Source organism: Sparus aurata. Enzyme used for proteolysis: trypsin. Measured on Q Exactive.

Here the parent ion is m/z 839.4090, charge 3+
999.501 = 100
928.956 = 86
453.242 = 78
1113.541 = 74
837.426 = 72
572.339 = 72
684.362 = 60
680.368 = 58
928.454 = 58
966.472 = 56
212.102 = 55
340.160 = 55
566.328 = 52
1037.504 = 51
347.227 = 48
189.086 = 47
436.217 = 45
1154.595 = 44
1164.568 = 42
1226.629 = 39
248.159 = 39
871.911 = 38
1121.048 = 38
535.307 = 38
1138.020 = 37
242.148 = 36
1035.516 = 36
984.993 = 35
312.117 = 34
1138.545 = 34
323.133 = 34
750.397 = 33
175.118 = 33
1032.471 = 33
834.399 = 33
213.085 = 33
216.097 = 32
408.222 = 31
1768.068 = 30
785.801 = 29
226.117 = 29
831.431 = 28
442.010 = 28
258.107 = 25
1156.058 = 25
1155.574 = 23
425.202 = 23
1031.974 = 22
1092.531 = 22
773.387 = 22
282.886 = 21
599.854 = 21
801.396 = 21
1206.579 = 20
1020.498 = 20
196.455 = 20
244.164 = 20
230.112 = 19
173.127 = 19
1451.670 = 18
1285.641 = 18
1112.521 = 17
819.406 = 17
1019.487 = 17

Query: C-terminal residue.
Residue: lysine (K).

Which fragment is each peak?
y17++ M+1 (928.96), y8 (837.43), y17++ (928.45), y9 (966.47), y10 (1037.50), y3 (347.23), b2 (189.09), y22++ (1164.57), y2 (248.16), y16++ (871.91), y21++ (1121.05), y5 (535.31), y19++ (1035.52), y18++ (984.99), y11 (1138.55), y7 (750.40), y15-H2O++ (834.40), b3-H2O (258.11), y22-NH3++ (1156.06), y22-H2O++ (1155.57), y20++ (1092.53), y23-NH3++ (1206.58), y10-H2O M+1 (1020.50), y21-NH3++ (1112.52), y8-H2O (819.41), y10-H2O (1019.49)

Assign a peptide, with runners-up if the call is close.
STSGNTILGRDEFTAESSQTSVTK
Chance of being right: 99%
Other possibilities: none found

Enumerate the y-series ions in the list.
y2, y3, y5, y7, y8, y9, y10, y11, y16, y17, y18, y19, y20, y21 and y22.